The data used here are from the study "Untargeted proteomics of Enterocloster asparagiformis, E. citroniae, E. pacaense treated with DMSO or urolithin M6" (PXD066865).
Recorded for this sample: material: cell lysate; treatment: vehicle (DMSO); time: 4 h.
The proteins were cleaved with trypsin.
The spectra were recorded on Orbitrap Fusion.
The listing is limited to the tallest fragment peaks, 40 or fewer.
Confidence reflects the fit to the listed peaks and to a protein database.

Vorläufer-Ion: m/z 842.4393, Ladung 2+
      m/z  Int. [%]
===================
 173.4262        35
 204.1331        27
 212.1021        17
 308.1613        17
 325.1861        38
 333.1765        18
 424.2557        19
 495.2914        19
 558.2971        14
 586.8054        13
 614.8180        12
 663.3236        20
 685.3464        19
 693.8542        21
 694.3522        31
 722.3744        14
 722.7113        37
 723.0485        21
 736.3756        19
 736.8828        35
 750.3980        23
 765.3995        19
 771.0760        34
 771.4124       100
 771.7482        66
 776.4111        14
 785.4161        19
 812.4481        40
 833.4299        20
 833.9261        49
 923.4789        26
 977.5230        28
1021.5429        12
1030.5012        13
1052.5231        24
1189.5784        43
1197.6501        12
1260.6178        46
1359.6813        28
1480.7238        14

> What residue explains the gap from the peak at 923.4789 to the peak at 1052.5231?
Gap of 129.0442 observed, consistent with residue mass 129.0426 for glutamate (E).

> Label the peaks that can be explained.
y(2) +GK 204.1331, y(3) +E 333.1765, y(7) 663.3236, y(8) +L 776.4111, y(9) +F 923.4789, y(10) +E 1052.5231, y(11) +H 1189.5784, y(12) +A 1260.6178, y(13) +V 1359.6813, y(14)++ +I 736.8828, y(15)++ +P 785.4161, b(2) +NP 212.1021, b(3) +I 325.1861, b(4) +V 424.2557, b(5) +A 495.2914, b(9) 1021.5429, b(14) 1480.7238, b(3)-NH3 308.1613, precursor-H2O++ 833.4299, precursor-NH3++ 833.9261

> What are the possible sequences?
#1 NPIVAHEFLGSSVEGK, 99%

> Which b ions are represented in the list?
b2, b3, b4, b5, b9 and b14.

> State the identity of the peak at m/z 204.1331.
The peak at m/z 204.1331 belongs to y(2), i.e. the last 2 residues (GK), charge 1+.